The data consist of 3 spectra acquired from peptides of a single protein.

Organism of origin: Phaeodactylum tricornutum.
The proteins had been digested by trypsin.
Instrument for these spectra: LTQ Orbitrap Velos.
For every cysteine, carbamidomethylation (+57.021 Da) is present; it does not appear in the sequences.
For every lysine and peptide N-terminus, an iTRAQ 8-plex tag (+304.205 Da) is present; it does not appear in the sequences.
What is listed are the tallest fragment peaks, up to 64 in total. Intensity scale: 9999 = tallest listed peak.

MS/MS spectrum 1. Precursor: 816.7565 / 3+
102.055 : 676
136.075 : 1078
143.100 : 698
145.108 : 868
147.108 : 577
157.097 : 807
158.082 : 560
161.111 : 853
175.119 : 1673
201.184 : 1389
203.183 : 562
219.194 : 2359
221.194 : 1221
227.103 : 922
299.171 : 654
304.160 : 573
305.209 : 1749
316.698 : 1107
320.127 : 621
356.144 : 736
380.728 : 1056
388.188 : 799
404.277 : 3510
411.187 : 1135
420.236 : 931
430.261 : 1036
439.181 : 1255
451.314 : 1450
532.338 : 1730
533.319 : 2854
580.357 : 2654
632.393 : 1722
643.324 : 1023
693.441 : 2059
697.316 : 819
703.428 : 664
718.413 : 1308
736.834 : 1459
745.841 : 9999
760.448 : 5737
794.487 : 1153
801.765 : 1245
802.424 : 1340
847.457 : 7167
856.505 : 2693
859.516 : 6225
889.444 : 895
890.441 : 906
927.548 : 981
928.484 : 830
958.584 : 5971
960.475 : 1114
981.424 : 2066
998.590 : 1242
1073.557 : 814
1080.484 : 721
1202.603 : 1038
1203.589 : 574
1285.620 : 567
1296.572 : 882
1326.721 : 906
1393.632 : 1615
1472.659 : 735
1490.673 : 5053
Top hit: VEVQVVPPSEVGTFNEEER
Estimated probability: 99%
Peak assignments:
102.055 : 676 = immonium E
136.075 : 1078 = none
143.100 : 698 = none
145.108 : 868 = none
147.108 : 577 = none
157.097 : 807 = VG internal
158.082 : 560 = none
161.111 : 853 = none
175.119 : 1673 = y1
201.184 : 1389 = none
203.183 : 562 = none
219.194 : 2359 = none
221.194 : 1221 = none
227.103 : 922 = none
299.171 : 654 = none
304.160 : 573 = y2
305.209 : 1749 = intact tag
316.698 : 1107 = none
320.127 : 621 = none
356.144 : 736 = none
380.728 : 1056 = none
388.188 : 799 = none
404.277 : 3510 = b1
411.187 : 1135 = PPSE internal
420.236 : 931 = none
430.261 : 1036 = none
439.181 : 1255 = none
451.314 : 1450 = none
532.338 : 1730 = none
533.319 : 2854 = b2
580.357 : 2654 = none
632.393 : 1722 = b3
643.324 : 1023 = none
693.441 : 2059 = none
697.316 : 819 = y12++
703.428 : 664 = none
718.413 : 1308 = none
736.834 : 1459 = y13-H2O++
745.841 : 9999 = y13++
760.448 : 5737 = b4
794.487 : 1153 = none
801.765 : 1245 = none
802.424 : 1340 = none
847.457 : 7167 = none
856.505 : 2693 = none
859.516 : 6225 = b5
889.444 : 895 = none
890.441 : 906 = none
927.548 : 981 = none
928.484 : 830 = none
958.584 : 5971 = b6
960.475 : 1114 = none
981.424 : 2066 = y8
998.590 : 1242 = none
1073.557 : 814 = none
1080.484 : 721 = y9
1202.603 : 1038 = none
1203.589 : 574 = none
1285.620 : 567 = none
1296.572 : 882 = y11
1326.721 : 906 = none
1393.632 : 1615 = y12
1472.659 : 735 = y13-H2O
1490.673 : 5053 = y13

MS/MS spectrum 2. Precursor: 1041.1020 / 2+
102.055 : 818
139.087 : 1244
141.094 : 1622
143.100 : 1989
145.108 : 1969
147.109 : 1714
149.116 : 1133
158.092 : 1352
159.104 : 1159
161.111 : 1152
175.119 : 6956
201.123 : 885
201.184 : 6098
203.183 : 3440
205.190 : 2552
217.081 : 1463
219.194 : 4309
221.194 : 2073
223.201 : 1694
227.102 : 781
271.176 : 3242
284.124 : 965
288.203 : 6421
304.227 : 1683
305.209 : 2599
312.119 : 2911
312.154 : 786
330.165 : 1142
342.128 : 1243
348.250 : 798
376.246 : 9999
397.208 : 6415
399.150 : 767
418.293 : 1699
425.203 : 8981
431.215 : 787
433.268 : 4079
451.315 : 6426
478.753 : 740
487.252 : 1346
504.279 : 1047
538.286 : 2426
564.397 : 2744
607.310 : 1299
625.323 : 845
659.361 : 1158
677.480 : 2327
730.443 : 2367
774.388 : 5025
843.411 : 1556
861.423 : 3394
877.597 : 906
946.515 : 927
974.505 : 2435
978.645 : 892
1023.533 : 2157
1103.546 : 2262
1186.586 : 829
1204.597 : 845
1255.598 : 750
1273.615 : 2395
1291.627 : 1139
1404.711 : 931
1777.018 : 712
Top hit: AGPEDSIETSILLK
Estimated probability: 99%
Peak assignments:
102.055 : 818 = immonium E
139.087 : 1244 = none
141.094 : 1622 = none
143.100 : 1989 = none
145.108 : 1969 = none
147.109 : 1714 = none
149.116 : 1133 = none
158.092 : 1352 = none
159.104 : 1159 = none
161.111 : 1152 = none
175.119 : 6956 = none
201.123 : 885 = none
201.184 : 6098 = none
203.183 : 3440 = none
205.190 : 2552 = none
217.081 : 1463 = none
219.194 : 4309 = none
221.194 : 2073 = none
223.201 : 1694 = none
227.102 : 781 = none
271.176 : 3242 = none
284.124 : 965 = GPE internal
288.203 : 6421 = none
304.227 : 1683 = none
305.209 : 2599 = intact tag
312.119 : 2911 = none
312.154 : 786 = SIE-H2O internal
330.165 : 1142 = SIE internal
342.128 : 1243 = PED internal
348.250 : 798 = a1
376.246 : 9999 = b1
397.208 : 6415 = none
399.150 : 767 = GPED internal
418.293 : 1699 = none
425.203 : 8981 = none
431.215 : 787 = none
433.268 : 4079 = b2
451.315 : 6426 = y1
478.753 : 740 = none
487.252 : 1346 = none
504.279 : 1047 = none
538.286 : 2426 = none
564.397 : 2744 = y2
607.310 : 1299 = none
625.323 : 845 = none
659.361 : 1158 = b4
677.480 : 2327 = y3
730.443 : 2367 = none
774.388 : 5025 = b5
843.411 : 1556 = b6-H2O
861.423 : 3394 = b6
877.597 : 906 = y5
946.515 : 927 = a7
974.505 : 2435 = b7
978.645 : 892 = y6
1023.533 : 2157 = none
1103.546 : 2262 = b8
1186.586 : 829 = b9-H2O
1204.597 : 845 = b9
1255.598 : 750 = none
1273.615 : 2395 = b10-H2O
1291.627 : 1139 = b10
1404.711 : 931 = b11
1777.018 : 712 = none

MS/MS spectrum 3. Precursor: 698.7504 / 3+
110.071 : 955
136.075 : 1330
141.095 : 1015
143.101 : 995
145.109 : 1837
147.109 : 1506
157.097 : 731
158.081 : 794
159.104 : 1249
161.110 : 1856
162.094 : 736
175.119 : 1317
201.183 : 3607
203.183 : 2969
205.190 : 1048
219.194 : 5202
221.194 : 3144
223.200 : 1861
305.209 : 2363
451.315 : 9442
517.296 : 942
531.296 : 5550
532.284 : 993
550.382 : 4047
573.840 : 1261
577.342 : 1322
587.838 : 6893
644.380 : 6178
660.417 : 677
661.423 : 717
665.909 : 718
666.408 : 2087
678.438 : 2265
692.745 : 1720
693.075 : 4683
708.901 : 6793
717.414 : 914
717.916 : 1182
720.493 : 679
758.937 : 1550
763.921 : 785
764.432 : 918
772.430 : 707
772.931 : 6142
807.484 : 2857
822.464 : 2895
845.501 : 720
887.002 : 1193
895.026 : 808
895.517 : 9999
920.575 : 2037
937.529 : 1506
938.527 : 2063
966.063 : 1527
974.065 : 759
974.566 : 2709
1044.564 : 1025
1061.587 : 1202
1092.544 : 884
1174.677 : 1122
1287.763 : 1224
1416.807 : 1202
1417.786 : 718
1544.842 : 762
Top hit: TLREQEILEQVK
Estimated probability: 99%
Peak assignments:
110.071 : 955 = none
136.075 : 1330 = none
141.095 : 1015 = none
143.101 : 995 = none
145.109 : 1837 = none
147.109 : 1506 = none
157.097 : 731 = none
158.081 : 794 = none
159.104 : 1249 = none
161.110 : 1856 = none
162.094 : 736 = none
175.119 : 1317 = none
201.183 : 3607 = none
203.183 : 2969 = none
205.190 : 1048 = none
219.194 : 5202 = none
221.194 : 3144 = none
223.200 : 1861 = none
305.209 : 2363 = intact tag
451.315 : 9442 = y1
517.296 : 942 = none
531.296 : 5550 = b6++
532.284 : 993 = none
550.382 : 4047 = y2
573.840 : 1261 = none
577.342 : 1322 = none
587.838 : 6893 = b7++
644.380 : 6178 = b8++
660.417 : 677 = none
661.423 : 717 = y3-NH3
665.909 : 718 = none
666.408 : 2087 = none
678.438 : 2265 = y3
692.745 : 1720 = precursor-H2O+++
693.075 : 4683 = precursor-NH3+++
708.901 : 6793 = b9++
717.414 : 914 = none
717.916 : 1182 = none
720.493 : 679 = none
758.937 : 1550 = none
763.921 : 785 = b10-H2O++
764.432 : 918 = none
772.430 : 707 = none
772.931 : 6142 = b10++
807.484 : 2857 = y4
822.464 : 2895 = b11++
845.501 : 720 = none
887.002 : 1193 = none
895.026 : 808 = none
895.517 : 9999 = none
920.575 : 2037 = y5
937.529 : 1506 = none
938.527 : 2063 = none
966.063 : 1527 = none
974.065 : 759 = none
974.566 : 2709 = none
1044.564 : 1025 = b6-NH3
1061.587 : 1202 = b6
1092.544 : 884 = none
1174.677 : 1122 = b7
1287.763 : 1224 = b8
1416.807 : 1202 = b9
1417.786 : 718 = none
1544.842 : 762 = b10

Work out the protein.
p-aminobenzoic acid synthase (PTTT1_LOCUS668, A0A8J9WYB4).

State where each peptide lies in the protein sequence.
TLREQEILEQVK (191-202), VEVQVVPPSEVGTFNEEER (213-231), AGPEDSIETSILLK (624-637).

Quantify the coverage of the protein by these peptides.
45 of the 958 residues, or 5%.